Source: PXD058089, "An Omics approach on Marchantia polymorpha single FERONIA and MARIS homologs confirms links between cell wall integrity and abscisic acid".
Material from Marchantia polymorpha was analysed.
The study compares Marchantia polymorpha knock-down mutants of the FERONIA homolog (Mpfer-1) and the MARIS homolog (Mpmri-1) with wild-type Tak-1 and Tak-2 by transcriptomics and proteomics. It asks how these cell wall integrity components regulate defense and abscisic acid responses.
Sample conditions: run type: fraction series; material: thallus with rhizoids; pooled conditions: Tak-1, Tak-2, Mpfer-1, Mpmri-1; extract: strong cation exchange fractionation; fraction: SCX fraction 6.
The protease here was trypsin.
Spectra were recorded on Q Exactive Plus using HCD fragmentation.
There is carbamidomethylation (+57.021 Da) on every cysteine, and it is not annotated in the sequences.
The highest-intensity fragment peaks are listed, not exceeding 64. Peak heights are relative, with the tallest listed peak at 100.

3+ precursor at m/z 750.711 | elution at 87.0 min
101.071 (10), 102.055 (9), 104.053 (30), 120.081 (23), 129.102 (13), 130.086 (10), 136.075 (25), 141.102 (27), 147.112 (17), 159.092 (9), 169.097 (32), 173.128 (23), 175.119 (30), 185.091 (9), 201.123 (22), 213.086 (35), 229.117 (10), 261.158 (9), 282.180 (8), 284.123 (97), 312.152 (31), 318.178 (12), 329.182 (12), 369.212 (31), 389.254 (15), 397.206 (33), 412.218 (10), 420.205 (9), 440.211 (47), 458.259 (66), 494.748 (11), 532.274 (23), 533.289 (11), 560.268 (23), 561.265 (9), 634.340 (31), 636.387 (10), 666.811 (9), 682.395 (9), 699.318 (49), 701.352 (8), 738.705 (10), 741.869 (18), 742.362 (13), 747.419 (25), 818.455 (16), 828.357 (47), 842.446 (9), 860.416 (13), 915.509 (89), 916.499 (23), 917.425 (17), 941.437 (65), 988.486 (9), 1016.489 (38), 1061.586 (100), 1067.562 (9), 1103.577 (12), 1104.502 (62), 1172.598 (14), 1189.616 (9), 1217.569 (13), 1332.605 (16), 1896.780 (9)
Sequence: DGDSSLVKDVMSTPAITLSADK
Reliability: fairly high
Runners-up: nothing close
Modified residues: none | Formula: C94H160N24O37S | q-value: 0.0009 | Order not fixed by the main ion series: D1-D9, S12-T13, S19-D21
Assignments: {"M immonium": 104.053, "y1-H2O+": 129.102, "y1-NH3+": 130.086, "y1+": 147.112, "internal PAI": 282.180, "y4+": 420.205, "y9++": 458.259, "y5+": 533.289, "y6+": 634.340, "y7+": 747.419, "y8+": 818.455, "y9+": 915.509, "b9+": 917.425, "a10+": 988.486, "b10+": 1016.489, "y11+": 1103.577}